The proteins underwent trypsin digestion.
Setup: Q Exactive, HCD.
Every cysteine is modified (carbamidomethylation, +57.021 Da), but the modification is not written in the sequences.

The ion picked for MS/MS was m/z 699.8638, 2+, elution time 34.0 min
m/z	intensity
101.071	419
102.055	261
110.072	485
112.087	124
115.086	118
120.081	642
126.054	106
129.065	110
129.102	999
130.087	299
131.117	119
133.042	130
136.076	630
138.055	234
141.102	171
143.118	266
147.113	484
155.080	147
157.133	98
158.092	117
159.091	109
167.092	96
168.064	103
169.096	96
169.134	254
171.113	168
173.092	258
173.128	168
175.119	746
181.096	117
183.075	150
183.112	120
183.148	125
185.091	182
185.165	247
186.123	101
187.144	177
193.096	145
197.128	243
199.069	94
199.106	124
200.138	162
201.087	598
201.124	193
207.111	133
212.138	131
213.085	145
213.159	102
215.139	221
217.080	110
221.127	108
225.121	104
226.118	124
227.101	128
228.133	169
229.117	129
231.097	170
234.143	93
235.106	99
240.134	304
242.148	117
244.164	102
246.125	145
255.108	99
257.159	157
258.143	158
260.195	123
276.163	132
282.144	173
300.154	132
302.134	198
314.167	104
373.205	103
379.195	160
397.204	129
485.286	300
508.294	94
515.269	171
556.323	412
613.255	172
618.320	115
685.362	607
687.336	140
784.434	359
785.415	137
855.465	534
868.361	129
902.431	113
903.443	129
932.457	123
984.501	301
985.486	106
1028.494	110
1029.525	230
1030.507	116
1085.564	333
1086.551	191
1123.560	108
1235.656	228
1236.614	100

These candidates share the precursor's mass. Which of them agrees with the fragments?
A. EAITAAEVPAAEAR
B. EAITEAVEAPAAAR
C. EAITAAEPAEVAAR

Answer: B, EAITEAVEAPAAAR. Matching the b and y ions to the spectrum gives 6 for A, 10 for B and 5 for C.

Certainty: high, 99%
Peak identities: {"a1": 102.055, "imm. R-NH3": 112.087, "y1-NH3": 158.092, "a2": 173.092, "y1": 175.119, "b2-H2O": 183.075, "b2": 201.087, "int(APA)": 240.134, "int(EAV-H2O)": 282.144, "int(EAV)": 300.154, "int(TEA)": 302.134, "b3": 314.167, "b4-H2O": 397.204, "y5": 485.286, "y6": 556.323, "y7": 685.362, "y8": 784.434, "y9": 855.465, "y10": 984.501, "y11": 1085.564}